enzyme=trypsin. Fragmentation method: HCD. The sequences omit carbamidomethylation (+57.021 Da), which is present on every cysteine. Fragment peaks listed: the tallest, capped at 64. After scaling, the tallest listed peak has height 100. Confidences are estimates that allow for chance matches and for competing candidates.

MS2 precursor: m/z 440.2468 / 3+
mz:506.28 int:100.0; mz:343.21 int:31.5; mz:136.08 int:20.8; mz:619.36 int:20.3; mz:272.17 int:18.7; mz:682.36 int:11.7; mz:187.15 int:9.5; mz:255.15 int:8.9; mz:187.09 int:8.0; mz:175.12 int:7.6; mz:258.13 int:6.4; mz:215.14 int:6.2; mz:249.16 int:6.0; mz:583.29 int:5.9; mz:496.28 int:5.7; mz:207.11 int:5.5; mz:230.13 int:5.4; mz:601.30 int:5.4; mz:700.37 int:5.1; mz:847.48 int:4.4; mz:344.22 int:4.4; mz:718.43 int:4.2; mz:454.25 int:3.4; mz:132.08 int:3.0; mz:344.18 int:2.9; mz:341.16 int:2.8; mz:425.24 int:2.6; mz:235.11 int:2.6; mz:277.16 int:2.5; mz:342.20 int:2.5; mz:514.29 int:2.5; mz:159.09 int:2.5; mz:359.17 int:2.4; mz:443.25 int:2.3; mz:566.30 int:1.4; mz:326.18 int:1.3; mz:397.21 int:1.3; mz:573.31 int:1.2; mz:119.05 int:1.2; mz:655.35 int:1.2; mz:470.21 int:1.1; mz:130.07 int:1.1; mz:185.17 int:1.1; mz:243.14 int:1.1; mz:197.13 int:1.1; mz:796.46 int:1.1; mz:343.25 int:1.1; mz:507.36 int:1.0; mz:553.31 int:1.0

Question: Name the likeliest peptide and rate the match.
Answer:
#1 AWTLEVLYAPR (0.99)

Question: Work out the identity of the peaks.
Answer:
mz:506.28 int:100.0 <y_4+>; mz:343.21 int:31.5 <y_3+>; mz:136.08 int:20.8 <Y immonium>; mz:619.36 int:20.3 <y_5+>; mz:272.17 int:18.7 <y_2+>; mz:682.36 int:11.7 <b_6-H2O+>; mz:187.15 int:9.5 <internal TL-CO>; mz:255.15 int:8.9 <y_2-NH3+>; mz:187.09 int:8.0 <?>; mz:175.12 int:7.6 <y_1+>; mz:258.13 int:6.4 <b_2+>; mz:215.14 int:6.2 <internal TL>; mz:249.16 int:6.0 <internal LY-CO>; mz:583.29 int:5.9 <b_5-H2O+>; mz:496.28 int:5.7 <?>; mz:207.11 int:5.5 <internal YA-CO>; mz:230.13 int:5.4 <a_2+>; mz:601.30 int:5.4 <b_5+>; mz:700.37 int:5.1 <b_6+>; mz:847.48 int:4.4 <y_7+>; mz:344.22 int:4.4 <?>; mz:718.43 int:4.2 <y_6+>; mz:454.25 int:3.4 <b_4-H2O+>; mz:132.08 int:3.0 <?>; mz:344.18 int:2.9 <internal TLE>; mz:341.16 int:2.8 <b_3-H2O+>; mz:425.24 int:2.6 <?>; mz:235.11 int:2.6 <internal YA>; mz:277.16 int:2.5 <internal LY>; mz:342.20 int:2.5 <internal LEV>; mz:514.29 int:2.5 <?>; mz:159.09 int:2.5 <W immonium>; mz:359.17 int:2.4 <b_3+>; mz:443.25 int:2.3 <internal TLEV>; mz:566.30 int:1.4 <?>; mz:326.18 int:1.3 <?>; mz:397.21 int:1.3 <?>; mz:573.31 int:1.2 <a_5+>; mz:119.05 int:1.2 <?>; mz:655.35 int:1.2 <?>; mz:470.21 int:1.1 <?>; mz:130.07 int:1.1 <?>; mz:185.17 int:1.1 <?>; mz:243.14 int:1.1 <internal LE>; mz:197.13 int:1.1 <internal TL-H2O>; mz:796.46 int:1.1 <?>; mz:343.25 int:1.1 <?>; mz:507.36 int:1.0 <?>; mz:553.31 int:1.0 <?>

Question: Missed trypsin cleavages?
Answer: Missed cleavages: none.

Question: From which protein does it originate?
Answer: B-cell receptor CD22 (CD22, P20273), residues 584 to 594.

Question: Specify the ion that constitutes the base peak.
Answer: Peak at m/z 506.28, assigned y_4+: the last 4 residues (YAPR), charge 1+.